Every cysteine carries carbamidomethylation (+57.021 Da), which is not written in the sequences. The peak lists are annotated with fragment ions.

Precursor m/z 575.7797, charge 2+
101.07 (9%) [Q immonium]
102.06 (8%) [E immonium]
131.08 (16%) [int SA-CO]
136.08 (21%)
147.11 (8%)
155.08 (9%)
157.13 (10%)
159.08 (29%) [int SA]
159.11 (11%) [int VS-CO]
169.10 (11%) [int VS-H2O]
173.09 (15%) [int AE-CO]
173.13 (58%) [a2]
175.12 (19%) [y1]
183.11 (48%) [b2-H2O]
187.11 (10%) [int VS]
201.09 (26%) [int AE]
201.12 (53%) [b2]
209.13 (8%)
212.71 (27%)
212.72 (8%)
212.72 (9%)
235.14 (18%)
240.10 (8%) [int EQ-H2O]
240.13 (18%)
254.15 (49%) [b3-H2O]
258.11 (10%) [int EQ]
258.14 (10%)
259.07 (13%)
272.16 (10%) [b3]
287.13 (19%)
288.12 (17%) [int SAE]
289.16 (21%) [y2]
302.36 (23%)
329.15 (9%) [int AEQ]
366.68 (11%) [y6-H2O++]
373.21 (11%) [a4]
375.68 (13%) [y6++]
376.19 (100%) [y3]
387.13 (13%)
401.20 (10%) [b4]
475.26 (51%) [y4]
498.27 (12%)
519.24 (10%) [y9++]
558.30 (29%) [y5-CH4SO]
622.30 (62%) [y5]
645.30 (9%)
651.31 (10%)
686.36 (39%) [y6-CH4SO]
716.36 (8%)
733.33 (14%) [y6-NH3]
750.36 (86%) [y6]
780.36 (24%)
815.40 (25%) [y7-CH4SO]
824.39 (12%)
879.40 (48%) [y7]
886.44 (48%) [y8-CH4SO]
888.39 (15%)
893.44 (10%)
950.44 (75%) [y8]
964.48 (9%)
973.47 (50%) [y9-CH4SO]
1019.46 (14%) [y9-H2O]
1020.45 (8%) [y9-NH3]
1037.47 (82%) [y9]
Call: ISAEQM[+15.9949]VSNR, probability 99%
Mods: oxidation on M6
Share of listed intensity explained: 79%
Bonds covered: 9 of 9
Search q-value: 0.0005
Protein match: Sn-glycerol-3-phosphate ABC transporter ATP-binding protein UgpC (ugpC, A0A128ZK15)
Position in protein: 327-336
Protein's organism: Legionella pneumophila

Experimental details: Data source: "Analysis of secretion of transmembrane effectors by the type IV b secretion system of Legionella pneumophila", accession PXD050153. The biological material was derived from Legionella pneumophila. The study asks how transmembrane-domain effectors of Legionella pneumophila are secreted by the type IVb (Dot/Icm) secretion system. Bacterial crude membranes were separated on a sucrose density gradient into 12 fractions, and fractions were analysed by in-gel digestion and LC-MS/MS to profile effector localisation. Some inner membrane samples were urea-extracted before analysis. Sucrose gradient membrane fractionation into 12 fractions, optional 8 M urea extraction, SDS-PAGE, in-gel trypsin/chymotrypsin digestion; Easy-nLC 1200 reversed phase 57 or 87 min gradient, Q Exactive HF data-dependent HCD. Peptides were generated by digestion with trypsin. Precursor fragmentation: HCD.